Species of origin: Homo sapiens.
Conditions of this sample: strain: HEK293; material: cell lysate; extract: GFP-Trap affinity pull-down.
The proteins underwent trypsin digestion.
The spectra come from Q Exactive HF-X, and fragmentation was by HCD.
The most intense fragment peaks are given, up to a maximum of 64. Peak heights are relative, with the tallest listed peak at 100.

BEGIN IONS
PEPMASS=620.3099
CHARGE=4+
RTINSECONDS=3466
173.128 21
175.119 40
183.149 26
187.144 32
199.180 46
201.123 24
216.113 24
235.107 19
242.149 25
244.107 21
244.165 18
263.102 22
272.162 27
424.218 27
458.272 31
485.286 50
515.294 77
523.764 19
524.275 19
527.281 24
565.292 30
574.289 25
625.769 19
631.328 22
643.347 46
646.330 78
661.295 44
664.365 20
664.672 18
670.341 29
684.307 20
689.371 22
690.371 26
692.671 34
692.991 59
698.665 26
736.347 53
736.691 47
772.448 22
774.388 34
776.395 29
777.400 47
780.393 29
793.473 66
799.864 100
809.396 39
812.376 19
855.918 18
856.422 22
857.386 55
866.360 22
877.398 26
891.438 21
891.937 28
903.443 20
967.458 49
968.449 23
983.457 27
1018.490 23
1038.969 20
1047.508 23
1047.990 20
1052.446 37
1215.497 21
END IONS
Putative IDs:
1) SAIIQNVEKQEGGWWRGDYGGK: 90%
Mods: none
Molecular formula: C110H164N32O34
Share of listed intensity explained: 13%
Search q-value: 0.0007
From protein: 1-phosphatidylinositol 4,5-bisphosphate phosphodiesterase gamma-1 (PLCG1, P19174)
Organism: Homo sapiens
Residues the ladder does not order: S1-I3, N6-E8, K9-Q10, E11-D18, Y19-K22
Marked peaks: 244.165 (a3), 272.162 (b3), 424.218 (y4), 684.307 (y12++), 698.665 (y18+++), 736.347 (y19+++), 812.376 (y14++), 983.457 (y17++), 1038.969 (y18-NH3++), 1047.508 (y18++)
Likely interfering peptide: FDSSDRSAWYMGPVSR/3 at m/z 620.95, with 175.119 (y1), 263.102 (b2), 458.272 (y4), 515.294 (y5), 646.330 (y6), 809.396 (y7), 866.360 (b8), 1052.446 (b9), 1215.497 (b10)